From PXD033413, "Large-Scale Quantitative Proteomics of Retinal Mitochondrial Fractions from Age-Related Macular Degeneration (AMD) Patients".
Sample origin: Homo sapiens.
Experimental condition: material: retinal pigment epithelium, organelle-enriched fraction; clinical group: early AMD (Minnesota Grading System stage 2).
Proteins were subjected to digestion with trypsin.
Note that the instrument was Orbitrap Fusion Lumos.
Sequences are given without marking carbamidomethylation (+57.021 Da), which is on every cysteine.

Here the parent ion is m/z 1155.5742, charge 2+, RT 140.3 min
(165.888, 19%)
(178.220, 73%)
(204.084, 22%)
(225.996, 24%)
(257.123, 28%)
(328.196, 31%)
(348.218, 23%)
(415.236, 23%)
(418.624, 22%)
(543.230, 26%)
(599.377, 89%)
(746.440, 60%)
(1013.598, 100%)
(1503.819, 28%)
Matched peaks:
m/z 599.377: y5
m/z 746.440: y6 +F
m/z 1013.598: y9 +PAV
m/z 1503.819: y13
m/z 257.123: b3 +AAN
Match: AANVCYQEFDVPAVFPIELK, fairly high, 90%
Elemental formula: C107H160N24O31S
Monoisotopic mass: 2309.1402 Da
Mass error: -2.8 ppm
Explained intensity: 54%
Backbone bonds with an ion: 5 of 19
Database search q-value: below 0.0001
Protein: SET domain-containing protein 9 (SETD9, Q8NE22)
Precursor neutral mass: 2309.134 Da